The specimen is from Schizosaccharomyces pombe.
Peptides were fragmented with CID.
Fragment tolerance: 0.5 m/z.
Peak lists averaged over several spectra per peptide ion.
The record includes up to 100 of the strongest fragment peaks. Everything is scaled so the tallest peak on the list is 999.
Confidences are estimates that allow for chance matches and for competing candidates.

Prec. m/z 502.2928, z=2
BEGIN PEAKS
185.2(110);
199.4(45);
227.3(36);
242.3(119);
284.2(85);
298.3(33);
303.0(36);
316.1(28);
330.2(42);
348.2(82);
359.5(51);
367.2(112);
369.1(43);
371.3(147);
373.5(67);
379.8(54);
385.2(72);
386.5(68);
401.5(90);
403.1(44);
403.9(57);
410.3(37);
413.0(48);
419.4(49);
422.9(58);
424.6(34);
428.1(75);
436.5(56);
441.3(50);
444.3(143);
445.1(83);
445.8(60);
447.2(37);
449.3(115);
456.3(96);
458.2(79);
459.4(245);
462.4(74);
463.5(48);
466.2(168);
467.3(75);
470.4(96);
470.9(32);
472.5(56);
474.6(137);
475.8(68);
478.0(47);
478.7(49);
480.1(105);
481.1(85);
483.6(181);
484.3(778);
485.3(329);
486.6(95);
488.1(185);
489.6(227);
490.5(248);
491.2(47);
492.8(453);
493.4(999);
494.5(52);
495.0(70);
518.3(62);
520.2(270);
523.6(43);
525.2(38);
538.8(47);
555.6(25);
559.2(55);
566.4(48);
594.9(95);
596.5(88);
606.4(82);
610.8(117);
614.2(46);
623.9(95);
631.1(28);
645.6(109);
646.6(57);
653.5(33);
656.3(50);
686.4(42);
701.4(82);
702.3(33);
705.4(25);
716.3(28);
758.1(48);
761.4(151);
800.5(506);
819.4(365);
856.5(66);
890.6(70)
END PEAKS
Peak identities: b2 185.2, b3 284.2, y4-H2O 330.2, y4 348.2, b4 371.3, y5 449.3, b5 484.3, b5 isotope 485.3, p-H2O^2 493.4, y6 520.2, b9 800.5, y9 819.4, y10 890.6
Putative peptide: IAVSLATGSGK (prob. 99%)
PTMs: none
Formula: C43H78N12O15
Calculated monoisotopic mass: 1002.5710 Da
Matched intensity: 38%
Bonds covered: 8 of 10
Protein match: Putative mitochondrial ATP-dependent helicase irc3 (irc3, Q1MTR1)
Residues: 49-59